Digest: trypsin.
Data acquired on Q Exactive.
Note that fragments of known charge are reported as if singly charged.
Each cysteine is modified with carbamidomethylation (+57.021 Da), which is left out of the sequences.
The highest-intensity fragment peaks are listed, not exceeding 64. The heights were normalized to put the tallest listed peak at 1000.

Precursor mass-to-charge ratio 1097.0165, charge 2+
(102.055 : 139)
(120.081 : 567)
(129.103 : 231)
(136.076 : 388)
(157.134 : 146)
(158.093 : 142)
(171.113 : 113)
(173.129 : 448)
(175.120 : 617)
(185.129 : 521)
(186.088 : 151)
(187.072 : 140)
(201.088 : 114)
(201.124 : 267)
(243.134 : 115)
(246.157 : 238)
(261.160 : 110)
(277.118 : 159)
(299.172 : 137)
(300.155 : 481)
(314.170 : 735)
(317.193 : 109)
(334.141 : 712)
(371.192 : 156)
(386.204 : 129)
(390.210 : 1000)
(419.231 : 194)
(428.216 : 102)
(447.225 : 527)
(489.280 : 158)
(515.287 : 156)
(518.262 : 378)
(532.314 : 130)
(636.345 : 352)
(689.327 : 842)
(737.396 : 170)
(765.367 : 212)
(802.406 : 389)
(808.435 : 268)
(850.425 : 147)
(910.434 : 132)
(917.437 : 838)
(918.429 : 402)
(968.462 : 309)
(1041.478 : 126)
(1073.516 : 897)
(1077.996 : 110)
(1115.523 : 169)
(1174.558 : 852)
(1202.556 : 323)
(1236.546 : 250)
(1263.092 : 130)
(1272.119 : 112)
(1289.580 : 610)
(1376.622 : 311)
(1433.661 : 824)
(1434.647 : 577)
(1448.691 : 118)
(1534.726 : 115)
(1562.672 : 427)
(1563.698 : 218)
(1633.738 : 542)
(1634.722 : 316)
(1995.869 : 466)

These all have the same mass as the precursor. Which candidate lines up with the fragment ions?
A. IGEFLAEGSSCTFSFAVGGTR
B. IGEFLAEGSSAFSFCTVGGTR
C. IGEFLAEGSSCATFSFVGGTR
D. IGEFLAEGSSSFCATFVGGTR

Final answer: D, IGEFLAEGSSSFCATFVGGTR.

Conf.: 0.99
Annotation: 102.055 is imm(E) | 120.081 is imm(F) | 158.093 is y1-NH3 | 171.113 is b2 | 175.120 is y1 | 300.155 is b3 | 314.170 is LAE internal | 334.141 is GEF internal | 371.192 is LAEG internal | 390.210 is y4 | 419.231 is a4 | 447.225 is b4 | 489.280 is y5 | 636.345 is y6 | 737.396 is y7 | 808.435 is y8 | 968.462 is y9 | 1115.523 is y10 | 1202.556 is y11 | 1289.580 is y12 | 1376.622 is y13 | 1433.661 is y14 | 1562.672 is y15 | 1633.738 is y16